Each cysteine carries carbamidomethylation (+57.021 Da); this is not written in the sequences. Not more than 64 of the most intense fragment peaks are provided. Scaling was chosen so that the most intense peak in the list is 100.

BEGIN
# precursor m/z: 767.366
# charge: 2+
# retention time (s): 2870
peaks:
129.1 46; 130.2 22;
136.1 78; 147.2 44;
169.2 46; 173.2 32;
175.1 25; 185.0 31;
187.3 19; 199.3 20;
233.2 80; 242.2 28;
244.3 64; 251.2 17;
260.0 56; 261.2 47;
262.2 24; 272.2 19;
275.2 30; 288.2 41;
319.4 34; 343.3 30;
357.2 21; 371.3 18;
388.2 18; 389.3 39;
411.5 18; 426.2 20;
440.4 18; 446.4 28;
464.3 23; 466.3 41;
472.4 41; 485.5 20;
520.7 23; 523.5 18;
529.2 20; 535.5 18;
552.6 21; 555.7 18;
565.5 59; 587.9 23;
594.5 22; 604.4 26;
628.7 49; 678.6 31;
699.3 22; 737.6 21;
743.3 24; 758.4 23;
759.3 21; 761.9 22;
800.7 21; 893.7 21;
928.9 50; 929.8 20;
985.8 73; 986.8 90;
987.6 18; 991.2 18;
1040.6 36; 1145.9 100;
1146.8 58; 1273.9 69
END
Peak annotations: [(136.1, "imm Y"), (175.1, "y1"), (233.2, "a2"), (319.4, "y3"), (371.3, "b3-H2O"), (389.3, "b3"), (466.3, "y4"), (565.5, "y5"), (678.6, "y6"), (758.4, "p-H2O²⁺"), (928.9, "y8"), (929.8, "y8 13C"), (985.8, "y9"), (1145.9, "y10"), (1146.8, "y10 13C"), (1273.9, "y11")]
Proposed peptide: M[Oxidation]LQCGYSIVFGSR, probability 0.99
Theoretical neutral mass: 1532.7116 Da
Share of listed intensity explained: 37%
Backbone bonds with an ion: 9 of 12
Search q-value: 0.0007
Precursor neutral mass: 1532.717 Da
Order not fixed by the main ion series: M1-L2, Y6-S7, G11-S12

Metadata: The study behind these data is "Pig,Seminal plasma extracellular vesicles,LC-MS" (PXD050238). Sampled organism(s): Sus scrofa domesticus. Sample details: strain: Yorkshire; material: seminal plasma extracellular vesicles; extract: ultracentrifugation-isolated vesicles, urea lysis, FASP trypsin digest. The enzyme used for digestion was trypsin. Data were collected with HCD fragmentation on Orbitrap Fusion. MS2 resolution: low (0.5 m/z tolerance).